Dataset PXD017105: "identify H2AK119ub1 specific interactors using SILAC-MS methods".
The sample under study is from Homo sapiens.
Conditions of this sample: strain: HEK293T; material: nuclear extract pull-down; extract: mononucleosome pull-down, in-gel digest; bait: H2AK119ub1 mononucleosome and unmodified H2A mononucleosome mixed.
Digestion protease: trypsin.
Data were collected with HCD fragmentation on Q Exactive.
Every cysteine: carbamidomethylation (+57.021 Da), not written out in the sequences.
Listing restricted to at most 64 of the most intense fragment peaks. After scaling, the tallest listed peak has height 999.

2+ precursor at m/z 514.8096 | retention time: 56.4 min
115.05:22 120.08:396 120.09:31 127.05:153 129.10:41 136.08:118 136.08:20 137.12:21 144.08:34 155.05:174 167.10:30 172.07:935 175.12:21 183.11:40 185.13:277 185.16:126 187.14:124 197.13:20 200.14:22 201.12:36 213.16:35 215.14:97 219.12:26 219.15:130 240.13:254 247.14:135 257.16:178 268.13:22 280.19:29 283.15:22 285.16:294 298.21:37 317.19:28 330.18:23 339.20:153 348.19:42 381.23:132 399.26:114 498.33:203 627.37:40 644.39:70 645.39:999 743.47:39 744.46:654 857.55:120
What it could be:
#1 GNIVFVTLR(+10.01) (99%)
Mods: a heavy SILAC label on R9
Theoretical neutral mass: 1027.6054 Da
Precursor mass error: -0.7 ppm
Explained intensity: 80%
Cleavages seen: 7 of 8
From protein: WD repeat-containing protein 3 (WDR3, Q9UNX4)
Residues: 24-32
Observed mass: 1027.605 Da
Peak identities: imm(F) (120.08), a2 (144.08), b2-NH3 (155.05), b2 (172.07), int(VT-H2O) (183.11), y1 (185.13), int(IV-CO) (185.16), int(TL-CO) (187.14), int(TL-H2O) (197.13), int(VT) (201.12), int(IV) (213.16), int(TL) (215.14), int(VF-CO) (219.15), int(VF) (247.14), a3 (257.16), b3-NH3 (268.13), b3 (285.16), y2 (298.21), int(FVT-H2O) (330.18), int(FVT) (348.19), y3 (399.26), y4 (498.33), y5 (645.39), y6 (744.46), y7 (857.55)